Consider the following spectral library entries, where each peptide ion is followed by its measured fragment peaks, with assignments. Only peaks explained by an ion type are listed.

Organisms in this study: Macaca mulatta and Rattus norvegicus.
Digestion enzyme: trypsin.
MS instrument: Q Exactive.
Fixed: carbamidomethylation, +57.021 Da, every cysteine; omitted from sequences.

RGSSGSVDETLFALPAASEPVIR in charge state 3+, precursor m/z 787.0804
939.521 100.0% y9
1089.511 26.4% b11
1307.618 18.1% b13
484.320 16.6% y4
771.434 14.8% y7
958.424 14.4% b10-18
976.426 14.0% b10
1420.702 11.2% b14
479.711 9.0% b10-18^2+
1052.613 8.7% y10
536.253 7.5% b11-18^2+
875.382 7.3% b9
631.313 7.2% b7
470.267 7.0% y9^2+
746.343 7.0% b8
700.398 6.3% y6
842.470 3.9% y8
1123.645 3.9% y11
959.414 3.5% b10-17
1392.716 3.5% a14
488.718 3.3% b10^2+
175.119 2.9% y1
467.299 2.8% y4-17
921.522 2.6% y9-18
1279.627 2.5% a13
1236.589 2.4% b12
219.111 2.3% FA internal
169.097 2.1% PA internal
240.134 2.0% PAA internal
Chance of being right: 0.99

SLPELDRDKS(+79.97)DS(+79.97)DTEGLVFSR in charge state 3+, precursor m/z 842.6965
678.396 100.0% y6
908.482 92.9% y8
726.339 64.4% PELDRD internal
807.435 57.1% y7
409.217 48.8% y3
201.123 44.4% b2
508.290 40.9% y4
280.165 39.8% b3-18
1092.519 37.7% y10-98
1114.494 37.3% y19-98^2+
1023.506 33.2% y9
175.118 31.6% y1
810.037 29.2% p-98^3+
455.213 27.3% b8-17^2+
1207.547 22.9% y11-98
Chance of being right: 0.90
Alternatives: S(+79.97)LPELDRDKSDS(+79.97)DTEGLVFSR (confidence 0.05)